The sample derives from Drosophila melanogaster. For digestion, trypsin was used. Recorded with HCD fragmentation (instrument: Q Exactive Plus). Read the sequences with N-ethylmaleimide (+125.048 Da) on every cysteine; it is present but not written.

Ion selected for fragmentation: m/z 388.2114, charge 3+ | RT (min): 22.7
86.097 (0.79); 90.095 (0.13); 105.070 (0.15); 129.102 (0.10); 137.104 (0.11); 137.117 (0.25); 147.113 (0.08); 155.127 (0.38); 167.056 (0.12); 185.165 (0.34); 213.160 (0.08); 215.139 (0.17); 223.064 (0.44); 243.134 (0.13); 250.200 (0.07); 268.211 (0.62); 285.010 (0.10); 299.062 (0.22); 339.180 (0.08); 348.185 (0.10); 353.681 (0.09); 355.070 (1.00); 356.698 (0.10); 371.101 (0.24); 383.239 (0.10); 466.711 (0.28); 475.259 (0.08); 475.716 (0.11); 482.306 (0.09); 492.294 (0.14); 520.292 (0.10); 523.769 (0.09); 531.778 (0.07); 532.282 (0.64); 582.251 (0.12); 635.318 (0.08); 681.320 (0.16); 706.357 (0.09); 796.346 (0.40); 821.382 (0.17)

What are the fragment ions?
155.127 y1+ +K[Label:13C(6)15N(2)]; 268.211 y2+ +L; 383.239 y3+ +D; 482.306 y4+ +V; 475.259 y8++; 532.282 y9++ +N; 681.320 b6+; 137.117 y1-H2O+; 250.200 y2-H2O+; 523.769 y9-NH3++; 86.097 Imm-L/I

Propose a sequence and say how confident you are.
- VNR[Label:13C(6)15N(4)]GEDVDLK[Label:13C(6)15N(2)] | 0.99

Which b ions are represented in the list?
b6.

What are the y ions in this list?
y1, y2, y3, y4, y8 and y9.